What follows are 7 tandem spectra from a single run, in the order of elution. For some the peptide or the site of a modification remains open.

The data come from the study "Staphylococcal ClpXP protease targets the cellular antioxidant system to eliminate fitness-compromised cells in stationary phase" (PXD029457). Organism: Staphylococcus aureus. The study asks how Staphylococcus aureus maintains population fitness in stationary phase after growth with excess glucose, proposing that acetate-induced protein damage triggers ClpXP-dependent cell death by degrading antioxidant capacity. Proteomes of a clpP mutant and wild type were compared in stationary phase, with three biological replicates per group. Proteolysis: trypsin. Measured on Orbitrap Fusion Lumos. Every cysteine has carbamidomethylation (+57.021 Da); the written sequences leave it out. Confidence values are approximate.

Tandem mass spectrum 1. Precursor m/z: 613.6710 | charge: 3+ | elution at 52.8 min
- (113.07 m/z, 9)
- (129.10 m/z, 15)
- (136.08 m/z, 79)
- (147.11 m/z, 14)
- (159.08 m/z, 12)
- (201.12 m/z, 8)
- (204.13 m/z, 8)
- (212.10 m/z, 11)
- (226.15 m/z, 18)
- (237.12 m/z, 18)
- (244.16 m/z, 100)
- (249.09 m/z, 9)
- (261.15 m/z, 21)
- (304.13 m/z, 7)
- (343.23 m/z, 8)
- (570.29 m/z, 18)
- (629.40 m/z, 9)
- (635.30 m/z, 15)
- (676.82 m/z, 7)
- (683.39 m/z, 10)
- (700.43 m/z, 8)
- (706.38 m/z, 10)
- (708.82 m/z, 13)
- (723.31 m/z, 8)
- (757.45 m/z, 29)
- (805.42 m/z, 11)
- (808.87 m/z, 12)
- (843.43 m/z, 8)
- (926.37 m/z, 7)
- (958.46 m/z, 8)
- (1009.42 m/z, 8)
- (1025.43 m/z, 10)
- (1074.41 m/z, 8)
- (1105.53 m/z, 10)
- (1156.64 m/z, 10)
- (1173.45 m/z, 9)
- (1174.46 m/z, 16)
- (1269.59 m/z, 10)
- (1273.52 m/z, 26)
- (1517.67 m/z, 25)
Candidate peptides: {"AAAENIIPNSTGAAK(ac)AIGK": "low"}
What each peak is:
- (113.07 m/z, 9) "unassigned"
- (129.10 m/z, 15) "y1-H2O"
- (136.08 m/z, 79) "unassigned"
- (147.11 m/z, 14) "y1"
- (159.08 m/z, 12) "unassigned"
- (201.12 m/z, 8) "unassigned"
- (204.13 m/z, 8) "y2"
- (212.10 m/z, 11) "unassigned"
- (226.15 m/z, 18) "unassigned"
- (237.12 m/z, 18) "unassigned"
- (244.16 m/z, 100) "unassigned"
- (249.09 m/z, 9) "unassigned"
- (261.15 m/z, 21) "unassigned"
- (304.13 m/z, 7) "unassigned"
- (343.23 m/z, 8) "unassigned"
- (570.29 m/z, 18) "b6"
- (629.40 m/z, 9) "y6"
- (635.30 m/z, 15) "unassigned"
- (676.82 m/z, 7) "unassigned"
- (683.39 m/z, 10) "y14-NH3 2+"
- (700.43 m/z, 8) "y7"
- (706.38 m/z, 10) "unassigned"
- (708.82 m/z, 13) "unassigned"
- (723.31 m/z, 8) "unassigned"
- (757.45 m/z, 29) "y8"
- (805.42 m/z, 11) "unassigned"
- (808.87 m/z, 12) "unassigned"
- (843.43 m/z, 8) "unassigned"
- (926.37 m/z, 7) "unassigned"
- (958.46 m/z, 8) "unassigned"
- (1009.42 m/z, 8) "unassigned"
- (1025.43 m/z, 10) "unassigned"
- (1074.41 m/z, 8) "unassigned"
- (1105.53 m/z, 10) "unassigned"
- (1156.64 m/z, 10) "unassigned"
- (1173.45 m/z, 9) "unassigned"
- (1174.46 m/z, 16) "unassigned"
- (1269.59 m/z, 10) "unassigned"
- (1273.52 m/z, 26) "unassigned"
- (1517.67 m/z, 25) "unassigned"

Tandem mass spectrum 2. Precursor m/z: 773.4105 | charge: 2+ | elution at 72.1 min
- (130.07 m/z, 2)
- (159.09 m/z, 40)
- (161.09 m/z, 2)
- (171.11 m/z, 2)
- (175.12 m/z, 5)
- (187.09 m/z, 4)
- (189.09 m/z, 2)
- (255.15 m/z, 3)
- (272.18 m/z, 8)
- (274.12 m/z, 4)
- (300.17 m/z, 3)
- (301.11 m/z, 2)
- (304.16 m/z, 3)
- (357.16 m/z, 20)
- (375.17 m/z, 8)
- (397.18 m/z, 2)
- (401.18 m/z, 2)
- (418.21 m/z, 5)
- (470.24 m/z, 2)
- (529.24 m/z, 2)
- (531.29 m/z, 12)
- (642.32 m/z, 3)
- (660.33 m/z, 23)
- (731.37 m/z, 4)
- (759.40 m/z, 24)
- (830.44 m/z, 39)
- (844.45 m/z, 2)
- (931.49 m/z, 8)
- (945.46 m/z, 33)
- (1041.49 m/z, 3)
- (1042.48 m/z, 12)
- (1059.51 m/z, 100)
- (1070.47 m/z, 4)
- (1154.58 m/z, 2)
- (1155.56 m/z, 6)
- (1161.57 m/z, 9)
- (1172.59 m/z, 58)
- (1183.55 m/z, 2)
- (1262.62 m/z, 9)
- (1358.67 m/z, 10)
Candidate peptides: {"GILTTESIEQAVER": "fairly high"}
Modified residues: none; Elemental formula: C65H112N18O25; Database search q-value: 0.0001; Order not fixed by the main ion series: G1-I2, T5-E6, E9-V12
What each peak is:
- (130.07 m/z, 2) "unassigned"
- (159.09 m/z, 40) "unassigned"
- (161.09 m/z, 2) "unassigned"
- (171.11 m/z, 2) "b2"
- (175.12 m/z, 5) "y1"
- (187.09 m/z, 4) "unassigned"
- (189.09 m/z, 2) "unassigned"
- (255.15 m/z, 3) "unassigned"
- (272.18 m/z, 8) "unassigned"
- (274.12 m/z, 4) "unassigned"
- (300.17 m/z, 3) "unassigned"
- (301.11 m/z, 2) "unassigned"
- (304.16 m/z, 3) "y2"
- (357.16 m/z, 20) "unassigned"
- (375.17 m/z, 8) "unassigned"
- (397.18 m/z, 2) "unassigned"
- (401.18 m/z, 2) "unassigned"
- (418.21 m/z, 5) "unassigned"
- (470.24 m/z, 2) "unassigned"
- (529.24 m/z, 2) "unassigned"
- (531.29 m/z, 12) "unassigned"
- (642.32 m/z, 3) "unassigned"
- (660.33 m/z, 23) "unassigned"
- (731.37 m/z, 4) "y6"
- (759.40 m/z, 24) "unassigned"
- (830.44 m/z, 39) "unassigned"
- (844.45 m/z, 2) "y7"
- (931.49 m/z, 8) "y8"
- (945.46 m/z, 33) "unassigned"
- (1041.49 m/z, 3) "unassigned"
- (1042.48 m/z, 12) "unassigned"
- (1059.51 m/z, 100) "unassigned"
- (1070.47 m/z, 4) "unassigned"
- (1154.58 m/z, 2) "unassigned"
- (1155.56 m/z, 6) "unassigned"
- (1161.57 m/z, 9) "y10"
- (1172.59 m/z, 58) "unassigned"
- (1183.55 m/z, 2) "unassigned"
- (1262.62 m/z, 9) "y11"
- (1358.67 m/z, 10) "y12-NH3"

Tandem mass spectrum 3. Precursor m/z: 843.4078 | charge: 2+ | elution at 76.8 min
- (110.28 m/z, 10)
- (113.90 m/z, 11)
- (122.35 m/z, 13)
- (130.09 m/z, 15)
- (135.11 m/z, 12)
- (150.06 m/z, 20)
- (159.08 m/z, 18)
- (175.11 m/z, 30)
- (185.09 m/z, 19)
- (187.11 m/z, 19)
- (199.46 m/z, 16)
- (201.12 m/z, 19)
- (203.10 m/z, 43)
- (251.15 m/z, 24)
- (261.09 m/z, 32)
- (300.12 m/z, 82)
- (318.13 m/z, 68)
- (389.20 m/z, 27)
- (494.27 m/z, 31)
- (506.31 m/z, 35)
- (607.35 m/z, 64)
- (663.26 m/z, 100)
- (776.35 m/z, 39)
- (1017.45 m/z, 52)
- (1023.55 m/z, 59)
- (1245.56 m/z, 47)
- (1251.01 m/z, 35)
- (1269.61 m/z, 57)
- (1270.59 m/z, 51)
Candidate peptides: {"TTDVTGVVHLPEGTEM": "fairly high"}
Modified residues: none; Elemental formula: C71H116N18O27S; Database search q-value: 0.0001; Order not fixed by the main ion series: T5-H9, P11-E15
What each peak is:
- (110.28 m/z, 10) "unassigned"
- (113.90 m/z, 11) "unassigned"
- (122.35 m/z, 13) "unassigned"
- (130.09 m/z, 15) "unassigned"
- (135.11 m/z, 12) "unassigned"
- (150.06 m/z, 20) "y1"
- (159.08 m/z, 18) "TG internal"
- (175.11 m/z, 30) "a2"
- (185.09 m/z, 19) "b2-H2O"
- (187.11 m/z, 19) "unassigned"
- (199.46 m/z, 16) "unassigned"
- (201.12 m/z, 19) "VT internal"
- (203.10 m/z, 43) "b2"
- (251.15 m/z, 24) "HL internal"
- (261.09 m/z, 32) "y2-H2O"
- (300.12 m/z, 82) "b3-H2O"
- (318.13 m/z, 68) "b3"
- (389.20 m/z, 27) "unassigned"
- (494.27 m/z, 31) "unassigned"
- (506.31 m/z, 35) "unassigned"
- (607.35 m/z, 64) "unassigned"
- (663.26 m/z, 100) "y6"
- (776.35 m/z, 39) "y7"
- (1017.45 m/z, 52) "unassigned"
- (1023.55 m/z, 59) "b10"
- (1245.56 m/z, 47) "unassigned"
- (1251.01 m/z, 35) "unassigned"
- (1269.61 m/z, 57) "y12"
- (1270.59 m/z, 51) "unassigned"

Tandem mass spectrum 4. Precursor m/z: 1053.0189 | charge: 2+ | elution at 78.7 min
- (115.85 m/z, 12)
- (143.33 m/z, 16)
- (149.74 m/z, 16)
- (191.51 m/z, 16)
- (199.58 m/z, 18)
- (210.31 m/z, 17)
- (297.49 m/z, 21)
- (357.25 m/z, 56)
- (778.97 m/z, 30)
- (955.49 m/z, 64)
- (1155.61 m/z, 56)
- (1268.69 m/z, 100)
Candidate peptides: {"VNYDTNEITVYGNTYPLK with an M+1 precursor": "low"}
What each peak is:
- (115.85 m/z, 12) "unassigned"
- (143.33 m/z, 16) "unassigned"
- (149.74 m/z, 16) "unassigned"
- (191.51 m/z, 16) "unassigned"
- (199.58 m/z, 18) "unassigned"
- (210.31 m/z, 17) "unassigned"
- (297.49 m/z, 21) "unassigned"
- (357.25 m/z, 56) "y3"
- (778.97 m/z, 30) "unassigned"
- (955.49 m/z, 64) "y8"
- (1155.61 m/z, 56) "y10"
- (1268.69 m/z, 100) "y11"

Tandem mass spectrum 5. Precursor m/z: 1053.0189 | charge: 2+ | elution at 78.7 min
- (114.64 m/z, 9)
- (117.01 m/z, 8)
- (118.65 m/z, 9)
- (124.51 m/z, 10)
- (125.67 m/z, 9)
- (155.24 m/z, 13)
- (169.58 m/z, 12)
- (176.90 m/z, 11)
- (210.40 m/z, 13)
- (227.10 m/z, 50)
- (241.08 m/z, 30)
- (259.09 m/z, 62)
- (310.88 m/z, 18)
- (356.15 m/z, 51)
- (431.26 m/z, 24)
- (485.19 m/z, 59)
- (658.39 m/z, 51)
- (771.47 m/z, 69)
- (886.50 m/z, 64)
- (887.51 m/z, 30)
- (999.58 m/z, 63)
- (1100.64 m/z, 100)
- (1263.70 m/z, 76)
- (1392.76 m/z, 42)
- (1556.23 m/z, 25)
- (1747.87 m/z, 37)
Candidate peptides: {"EEVPEEEYTIDIGK(ac)ANVK": "fairly high"}
Modified residues: acetylation on K14; Elemental formula: C92H145N21O35; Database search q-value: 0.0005; Order not fixed by the main ion series: P4-E6, G13-K14, A15-K18
What each peak is:
- (114.64 m/z, 9) "unassigned"
- (117.01 m/z, 8) "unassigned"
- (118.65 m/z, 9) "unassigned"
- (124.51 m/z, 10) "unassigned"
- (125.67 m/z, 9) "unassigned"
- (155.24 m/z, 13) "unassigned"
- (169.58 m/z, 12) "unassigned"
- (176.90 m/z, 11) "unassigned"
- (210.40 m/z, 13) "unassigned"
- (227.10 m/z, 50) "PE internal"
- (241.08 m/z, 30) "b2-H2O"
- (259.09 m/z, 62) "b2"
- (310.88 m/z, 18) "unassigned"
- (356.15 m/z, 51) "PEE internal"
- (431.26 m/z, 24) "y4"
- (485.19 m/z, 59) "PEEE internal"
- (658.39 m/z, 51) "y6"
- (771.47 m/z, 69) "y7"
- (886.50 m/z, 64) "y8"
- (887.51 m/z, 30) "unassigned"
- (999.58 m/z, 63) "y9"
- (1100.64 m/z, 100) "y10"
- (1263.70 m/z, 76) "y11"
- (1392.76 m/z, 42) "y12"
- (1556.23 m/z, 25) "unassigned"
- (1747.87 m/z, 37) "y15"

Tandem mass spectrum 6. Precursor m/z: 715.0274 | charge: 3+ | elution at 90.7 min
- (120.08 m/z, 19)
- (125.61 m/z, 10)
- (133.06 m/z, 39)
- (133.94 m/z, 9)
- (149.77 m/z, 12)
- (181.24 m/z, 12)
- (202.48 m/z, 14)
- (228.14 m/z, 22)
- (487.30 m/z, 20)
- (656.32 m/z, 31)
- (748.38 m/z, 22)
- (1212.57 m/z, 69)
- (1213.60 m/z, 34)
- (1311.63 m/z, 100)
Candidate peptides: {"FVEAQHSENLGVIAESVSLN": "low"}
What each peak is:
- (120.08 m/z, 19) "F immonium"
- (125.61 m/z, 10) "unassigned"
- (133.06 m/z, 39) "y1"
- (133.94 m/z, 9) "unassigned"
- (149.77 m/z, 12) "unassigned"
- (181.24 m/z, 12) "unassigned"
- (202.48 m/z, 14) "unassigned"
- (228.14 m/z, 22) "y2-H2O"
- (487.30 m/z, 20) "unassigned"
- (656.32 m/z, 31) "b12 2+"
- (748.38 m/z, 22) "b14 2+"
- (1212.57 m/z, 69) "b11"
- (1213.60 m/z, 34) "unassigned"
- (1311.63 m/z, 100) "b12"

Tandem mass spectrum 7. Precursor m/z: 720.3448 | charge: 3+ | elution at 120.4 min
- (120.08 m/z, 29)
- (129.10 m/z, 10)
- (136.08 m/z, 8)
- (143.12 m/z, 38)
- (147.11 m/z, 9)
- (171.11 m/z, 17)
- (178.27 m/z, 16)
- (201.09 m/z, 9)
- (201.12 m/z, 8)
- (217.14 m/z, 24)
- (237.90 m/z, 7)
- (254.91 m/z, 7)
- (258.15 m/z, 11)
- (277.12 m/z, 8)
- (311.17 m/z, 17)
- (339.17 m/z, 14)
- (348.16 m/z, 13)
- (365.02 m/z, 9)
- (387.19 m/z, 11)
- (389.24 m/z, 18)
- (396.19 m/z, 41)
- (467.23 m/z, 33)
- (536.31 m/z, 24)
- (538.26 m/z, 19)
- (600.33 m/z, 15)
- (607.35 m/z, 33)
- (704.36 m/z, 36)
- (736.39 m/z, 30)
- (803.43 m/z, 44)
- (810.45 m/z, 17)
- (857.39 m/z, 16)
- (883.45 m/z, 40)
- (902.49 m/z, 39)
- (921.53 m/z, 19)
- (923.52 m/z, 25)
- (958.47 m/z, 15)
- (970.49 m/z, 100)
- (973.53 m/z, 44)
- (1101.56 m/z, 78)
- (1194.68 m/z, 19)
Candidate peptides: {"AVSDLANGEAEMSFEAFLEK with an M+1 precursor": "fairly high"}
Modified residues: none; Elemental formula: C94H144N22O34S; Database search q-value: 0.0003; Order not fixed by the main ion series: A1-V2, D4-E9, A10-M12, L18-E19
What each peak is:
- (120.08 m/z, 29) "F immonium"
- (129.10 m/z, 10) "y1-H2O"
- (136.08 m/z, 8) "unassigned"
- (143.12 m/z, 38) "a2"
- (147.11 m/z, 9) "y1"
- (171.11 m/z, 17) "b2"
- (178.27 m/z, 16) "unassigned"
- (201.09 m/z, 9) "unassigned"
- (201.12 m/z, 8) "unassigned"
- (217.14 m/z, 24) "unassigned"
- (237.90 m/z, 7) "unassigned"
- (254.91 m/z, 7) "unassigned"
- (258.15 m/z, 11) "b3"
- (277.12 m/z, 8) "unassigned"
- (311.17 m/z, 17) "unassigned"
- (339.17 m/z, 14) "unassigned"
- (348.16 m/z, 13) "FEA internal"
- (365.02 m/z, 9) "unassigned"
- (387.19 m/z, 11) "SDLA internal"
- (389.24 m/z, 18) "y3"
- (396.19 m/z, 41) "unassigned"
- (467.23 m/z, 33) "unassigned"
- (536.31 m/z, 24) "y4"
- (538.26 m/z, 19) "unassigned"
- (600.33 m/z, 15) "unassigned"
- (607.35 m/z, 33) "y5"
- (704.36 m/z, 36) "unassigned"
- (736.39 m/z, 30) "y6"
- (803.43 m/z, 44) "unassigned"
- (810.45 m/z, 17) "unassigned"
- (857.39 m/z, 16) "b9"
- (883.45 m/z, 40) "y7"
- (902.49 m/z, 39) "unassigned"
- (921.53 m/z, 19) "unassigned"
- (923.52 m/z, 25) "unassigned"
- (958.47 m/z, 15) "unassigned"
- (970.49 m/z, 100) "y8"
- (973.53 m/z, 44) "unassigned"
- (1101.56 m/z, 78) "unassigned"
- (1194.68 m/z, 19) "unassigned"